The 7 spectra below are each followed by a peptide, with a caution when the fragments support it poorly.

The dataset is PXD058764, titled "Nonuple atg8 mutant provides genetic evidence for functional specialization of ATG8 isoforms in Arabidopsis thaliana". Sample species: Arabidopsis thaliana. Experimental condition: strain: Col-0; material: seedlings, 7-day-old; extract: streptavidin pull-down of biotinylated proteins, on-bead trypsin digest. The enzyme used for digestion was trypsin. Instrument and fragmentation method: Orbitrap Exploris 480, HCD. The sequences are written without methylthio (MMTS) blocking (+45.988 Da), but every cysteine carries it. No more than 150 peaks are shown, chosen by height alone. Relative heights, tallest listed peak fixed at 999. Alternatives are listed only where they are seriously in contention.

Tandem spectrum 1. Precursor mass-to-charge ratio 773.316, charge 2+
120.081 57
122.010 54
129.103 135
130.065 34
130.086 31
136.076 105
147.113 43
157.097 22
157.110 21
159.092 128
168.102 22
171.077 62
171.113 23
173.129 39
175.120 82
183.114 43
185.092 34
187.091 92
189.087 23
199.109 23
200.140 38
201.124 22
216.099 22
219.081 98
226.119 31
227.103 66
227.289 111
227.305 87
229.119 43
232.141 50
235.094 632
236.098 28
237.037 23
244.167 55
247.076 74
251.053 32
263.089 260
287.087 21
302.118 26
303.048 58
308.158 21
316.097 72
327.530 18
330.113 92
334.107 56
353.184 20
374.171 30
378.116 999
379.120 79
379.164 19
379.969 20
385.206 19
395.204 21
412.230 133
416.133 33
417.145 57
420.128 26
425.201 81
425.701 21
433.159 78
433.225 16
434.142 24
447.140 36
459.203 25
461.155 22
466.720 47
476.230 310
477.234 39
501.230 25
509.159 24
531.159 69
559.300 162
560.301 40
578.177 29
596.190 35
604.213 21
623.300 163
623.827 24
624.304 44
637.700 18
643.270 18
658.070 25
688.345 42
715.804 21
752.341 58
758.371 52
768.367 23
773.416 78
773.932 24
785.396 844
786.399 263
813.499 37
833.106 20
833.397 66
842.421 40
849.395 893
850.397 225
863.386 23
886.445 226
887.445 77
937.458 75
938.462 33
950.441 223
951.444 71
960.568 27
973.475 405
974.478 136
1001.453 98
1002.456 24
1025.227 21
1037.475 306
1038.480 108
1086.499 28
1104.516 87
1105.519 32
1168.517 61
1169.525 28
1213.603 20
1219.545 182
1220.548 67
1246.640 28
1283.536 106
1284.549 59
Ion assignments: none made
Best hit: unidentified

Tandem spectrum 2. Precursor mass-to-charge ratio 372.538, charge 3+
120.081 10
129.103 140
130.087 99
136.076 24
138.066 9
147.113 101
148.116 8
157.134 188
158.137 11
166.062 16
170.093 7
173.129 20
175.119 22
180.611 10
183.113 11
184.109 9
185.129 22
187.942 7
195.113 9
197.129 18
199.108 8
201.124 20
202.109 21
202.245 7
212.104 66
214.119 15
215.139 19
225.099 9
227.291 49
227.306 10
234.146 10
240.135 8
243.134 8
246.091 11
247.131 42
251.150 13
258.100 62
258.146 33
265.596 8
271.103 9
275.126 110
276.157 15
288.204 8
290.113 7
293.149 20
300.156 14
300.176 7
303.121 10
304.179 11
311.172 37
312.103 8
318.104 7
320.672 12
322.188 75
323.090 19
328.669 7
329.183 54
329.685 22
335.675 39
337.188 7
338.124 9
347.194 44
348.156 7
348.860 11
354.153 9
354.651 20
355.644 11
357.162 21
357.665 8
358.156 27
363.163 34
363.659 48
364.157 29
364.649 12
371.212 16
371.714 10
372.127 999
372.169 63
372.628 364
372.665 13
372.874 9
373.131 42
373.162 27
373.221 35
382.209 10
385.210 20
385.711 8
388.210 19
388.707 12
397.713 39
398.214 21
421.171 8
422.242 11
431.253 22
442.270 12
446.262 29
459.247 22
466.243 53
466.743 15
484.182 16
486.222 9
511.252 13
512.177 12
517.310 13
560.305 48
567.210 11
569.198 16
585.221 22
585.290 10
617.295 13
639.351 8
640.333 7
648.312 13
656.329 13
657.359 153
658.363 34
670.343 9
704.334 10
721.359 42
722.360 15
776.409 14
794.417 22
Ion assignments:
* 657.36 = b6
* 322.19 = y2
* 329.18 = b3
* 466.24 = internal NLTH
* 397.71 = b7++
* 311.17 = b3-H2O
* 658.36 = b6 M+1
* 794.42 = b7
* 175.12 = y1
* 459.25 = y3
* 398.21 = b7++ M+1
* 173.13 = a2
* 385.21 = y6-H2O++
* 201.12 = b2
* 776.41 = b7-H2O
* 388.71 = b7-H2O++
* 304.18 = y2-H2O
* 183.11 = b2-H2O
* 120.08 = immonium F
* 639.35 = b6-H2O
* 385.71 = y6-H2O++ M+1
* 640.33 = b6-NH3
Best hit: VTQNLTHFR
Chance of being right: 70%
Next best: none in contention

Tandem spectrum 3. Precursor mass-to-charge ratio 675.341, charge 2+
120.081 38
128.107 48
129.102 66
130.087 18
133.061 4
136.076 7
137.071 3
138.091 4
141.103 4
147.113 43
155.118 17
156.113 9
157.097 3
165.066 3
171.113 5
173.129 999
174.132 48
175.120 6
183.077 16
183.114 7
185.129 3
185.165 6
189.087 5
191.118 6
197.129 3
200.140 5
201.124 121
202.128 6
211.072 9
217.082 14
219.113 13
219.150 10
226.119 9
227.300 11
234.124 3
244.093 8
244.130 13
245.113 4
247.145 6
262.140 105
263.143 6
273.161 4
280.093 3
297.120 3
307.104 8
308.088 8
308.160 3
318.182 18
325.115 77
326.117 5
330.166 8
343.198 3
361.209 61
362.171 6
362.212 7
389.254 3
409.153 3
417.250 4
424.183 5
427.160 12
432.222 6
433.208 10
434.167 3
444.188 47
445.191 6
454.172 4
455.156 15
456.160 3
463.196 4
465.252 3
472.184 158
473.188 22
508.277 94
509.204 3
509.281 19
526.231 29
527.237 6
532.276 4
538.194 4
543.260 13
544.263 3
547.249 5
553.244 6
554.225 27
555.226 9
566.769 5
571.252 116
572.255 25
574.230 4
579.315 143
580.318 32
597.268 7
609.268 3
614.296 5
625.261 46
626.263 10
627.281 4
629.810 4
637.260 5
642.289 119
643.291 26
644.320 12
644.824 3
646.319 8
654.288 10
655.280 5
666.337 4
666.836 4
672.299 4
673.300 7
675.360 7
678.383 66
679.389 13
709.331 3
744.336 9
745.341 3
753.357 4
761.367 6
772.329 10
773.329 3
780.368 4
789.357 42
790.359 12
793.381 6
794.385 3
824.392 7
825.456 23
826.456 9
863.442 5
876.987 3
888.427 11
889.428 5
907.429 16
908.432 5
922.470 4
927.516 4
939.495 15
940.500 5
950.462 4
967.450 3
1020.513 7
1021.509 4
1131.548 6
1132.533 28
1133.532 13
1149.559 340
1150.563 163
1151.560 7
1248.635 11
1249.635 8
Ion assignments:
* 120.08 = immonium F
* 907.43 = y7
* 217.08 = b2
* 646.32 = y5
* 330.17 = b3
* 1020.51 = y8
* 793.38 = y6
* 175.12 = y1
* 432.22 = y3
* 547.25 = y4
* 908.43 = y7 M+1
* 189.09 = a2
* 666.84 = p-NH3++
* 1021.51 = y8 M+1
* 666.34 = p-H2O++
* 794.39 = y6 M+1
Best hit: SELLNFVDEQR
Chance of being right: 25%
Next best: none in contention

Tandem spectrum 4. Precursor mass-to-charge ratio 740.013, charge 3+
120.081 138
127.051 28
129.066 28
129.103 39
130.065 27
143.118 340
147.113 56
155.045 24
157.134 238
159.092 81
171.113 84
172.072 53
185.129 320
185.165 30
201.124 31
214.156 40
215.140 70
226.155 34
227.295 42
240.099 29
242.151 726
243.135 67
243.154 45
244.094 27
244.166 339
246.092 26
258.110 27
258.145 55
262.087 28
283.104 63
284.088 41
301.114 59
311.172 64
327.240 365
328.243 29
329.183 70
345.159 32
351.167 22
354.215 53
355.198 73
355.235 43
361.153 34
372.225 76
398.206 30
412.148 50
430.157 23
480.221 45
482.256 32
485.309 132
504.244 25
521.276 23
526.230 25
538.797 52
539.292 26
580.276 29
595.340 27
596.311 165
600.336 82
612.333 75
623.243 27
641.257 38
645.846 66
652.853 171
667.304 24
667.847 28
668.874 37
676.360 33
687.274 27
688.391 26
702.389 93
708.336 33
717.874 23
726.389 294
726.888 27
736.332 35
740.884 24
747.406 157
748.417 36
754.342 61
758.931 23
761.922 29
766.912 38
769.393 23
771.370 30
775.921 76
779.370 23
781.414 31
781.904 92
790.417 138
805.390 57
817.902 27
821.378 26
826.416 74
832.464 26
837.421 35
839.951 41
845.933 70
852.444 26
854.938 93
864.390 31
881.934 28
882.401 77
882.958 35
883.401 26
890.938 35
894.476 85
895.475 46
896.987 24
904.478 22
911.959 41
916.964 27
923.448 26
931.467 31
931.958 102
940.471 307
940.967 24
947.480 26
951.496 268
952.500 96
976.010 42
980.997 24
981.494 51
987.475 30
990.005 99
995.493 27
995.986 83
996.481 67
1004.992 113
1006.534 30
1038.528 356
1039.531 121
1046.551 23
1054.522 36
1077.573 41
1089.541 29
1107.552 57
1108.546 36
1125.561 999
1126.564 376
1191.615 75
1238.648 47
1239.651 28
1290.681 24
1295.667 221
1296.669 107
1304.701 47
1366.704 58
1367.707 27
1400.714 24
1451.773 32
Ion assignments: none made
Best hit: none found

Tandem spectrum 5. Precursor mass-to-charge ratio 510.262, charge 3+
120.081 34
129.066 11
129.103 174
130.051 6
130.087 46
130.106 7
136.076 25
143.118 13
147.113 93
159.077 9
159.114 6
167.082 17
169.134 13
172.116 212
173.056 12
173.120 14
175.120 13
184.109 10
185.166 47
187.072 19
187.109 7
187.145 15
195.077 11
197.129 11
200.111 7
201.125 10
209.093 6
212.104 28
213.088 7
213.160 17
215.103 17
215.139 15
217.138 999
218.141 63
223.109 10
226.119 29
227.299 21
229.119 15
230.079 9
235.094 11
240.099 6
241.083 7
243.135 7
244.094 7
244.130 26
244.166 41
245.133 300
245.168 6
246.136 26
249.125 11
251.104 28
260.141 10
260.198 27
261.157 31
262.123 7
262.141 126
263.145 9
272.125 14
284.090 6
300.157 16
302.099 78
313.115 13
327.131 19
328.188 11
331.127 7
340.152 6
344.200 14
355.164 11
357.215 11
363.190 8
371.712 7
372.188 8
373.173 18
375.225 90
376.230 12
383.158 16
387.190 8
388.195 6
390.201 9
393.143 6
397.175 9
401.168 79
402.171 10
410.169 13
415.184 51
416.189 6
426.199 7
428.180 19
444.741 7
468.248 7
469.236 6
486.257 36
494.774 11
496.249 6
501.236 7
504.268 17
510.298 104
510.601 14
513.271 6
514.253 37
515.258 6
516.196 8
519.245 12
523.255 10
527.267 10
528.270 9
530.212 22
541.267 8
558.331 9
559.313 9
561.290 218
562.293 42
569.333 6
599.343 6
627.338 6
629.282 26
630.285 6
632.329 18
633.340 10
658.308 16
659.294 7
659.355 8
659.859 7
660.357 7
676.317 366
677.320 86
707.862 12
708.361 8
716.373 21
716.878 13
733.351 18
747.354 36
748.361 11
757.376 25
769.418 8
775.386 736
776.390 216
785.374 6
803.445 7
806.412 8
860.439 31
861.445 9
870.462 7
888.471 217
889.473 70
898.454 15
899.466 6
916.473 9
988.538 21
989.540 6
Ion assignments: none made
Best hit: no peptide assigned

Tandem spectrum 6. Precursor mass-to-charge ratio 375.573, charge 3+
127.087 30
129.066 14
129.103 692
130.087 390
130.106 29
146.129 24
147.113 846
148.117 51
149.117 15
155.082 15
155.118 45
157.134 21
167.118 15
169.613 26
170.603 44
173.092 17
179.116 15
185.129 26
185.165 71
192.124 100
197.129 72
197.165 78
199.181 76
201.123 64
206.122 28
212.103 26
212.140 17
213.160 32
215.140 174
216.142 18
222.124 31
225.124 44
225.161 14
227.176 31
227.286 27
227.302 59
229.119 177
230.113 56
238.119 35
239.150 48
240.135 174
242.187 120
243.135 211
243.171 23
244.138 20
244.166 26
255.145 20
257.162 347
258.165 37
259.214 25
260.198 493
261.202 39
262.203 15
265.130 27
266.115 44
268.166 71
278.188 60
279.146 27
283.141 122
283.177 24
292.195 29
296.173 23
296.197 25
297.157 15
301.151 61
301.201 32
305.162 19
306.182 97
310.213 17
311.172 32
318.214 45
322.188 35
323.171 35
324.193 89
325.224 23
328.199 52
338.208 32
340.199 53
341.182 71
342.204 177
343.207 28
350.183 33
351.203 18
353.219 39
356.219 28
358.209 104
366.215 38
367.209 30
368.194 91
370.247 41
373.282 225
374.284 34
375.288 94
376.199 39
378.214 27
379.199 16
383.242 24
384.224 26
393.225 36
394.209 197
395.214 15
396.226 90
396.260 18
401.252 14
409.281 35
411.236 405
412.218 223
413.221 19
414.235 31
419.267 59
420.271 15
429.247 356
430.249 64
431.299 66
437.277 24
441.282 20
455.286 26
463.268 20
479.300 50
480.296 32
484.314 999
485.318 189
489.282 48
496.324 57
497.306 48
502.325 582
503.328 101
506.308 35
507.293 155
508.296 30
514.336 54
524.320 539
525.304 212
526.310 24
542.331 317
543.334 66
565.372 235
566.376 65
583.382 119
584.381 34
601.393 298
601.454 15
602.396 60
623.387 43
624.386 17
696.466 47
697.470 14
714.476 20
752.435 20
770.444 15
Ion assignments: none made
Best hit: unassigned

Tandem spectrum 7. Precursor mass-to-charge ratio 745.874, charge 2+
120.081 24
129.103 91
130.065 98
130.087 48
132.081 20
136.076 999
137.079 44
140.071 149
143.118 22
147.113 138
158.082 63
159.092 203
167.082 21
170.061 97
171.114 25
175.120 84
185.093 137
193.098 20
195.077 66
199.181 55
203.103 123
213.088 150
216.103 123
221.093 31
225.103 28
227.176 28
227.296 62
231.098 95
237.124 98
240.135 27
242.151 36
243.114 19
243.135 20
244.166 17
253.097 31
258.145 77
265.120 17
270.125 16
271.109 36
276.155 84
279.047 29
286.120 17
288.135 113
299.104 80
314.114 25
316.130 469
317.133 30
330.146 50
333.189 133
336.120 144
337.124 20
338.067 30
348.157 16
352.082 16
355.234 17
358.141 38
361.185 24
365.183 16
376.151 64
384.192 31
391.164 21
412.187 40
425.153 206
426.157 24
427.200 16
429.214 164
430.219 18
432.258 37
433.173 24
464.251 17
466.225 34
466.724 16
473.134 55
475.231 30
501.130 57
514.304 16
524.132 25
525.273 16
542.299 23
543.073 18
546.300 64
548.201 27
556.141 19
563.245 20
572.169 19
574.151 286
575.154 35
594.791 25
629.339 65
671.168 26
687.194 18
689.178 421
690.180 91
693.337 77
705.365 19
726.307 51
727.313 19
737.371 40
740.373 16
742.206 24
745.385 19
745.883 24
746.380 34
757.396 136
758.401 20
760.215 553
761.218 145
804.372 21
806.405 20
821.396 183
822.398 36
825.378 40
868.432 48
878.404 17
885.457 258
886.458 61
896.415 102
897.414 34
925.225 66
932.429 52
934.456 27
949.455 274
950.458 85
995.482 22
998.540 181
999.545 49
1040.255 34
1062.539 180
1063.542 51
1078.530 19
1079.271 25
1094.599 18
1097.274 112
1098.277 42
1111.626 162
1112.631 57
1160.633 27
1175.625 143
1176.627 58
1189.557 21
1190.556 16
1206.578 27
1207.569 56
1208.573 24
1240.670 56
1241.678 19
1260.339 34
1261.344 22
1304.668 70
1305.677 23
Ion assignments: none made
Best hit: unidentified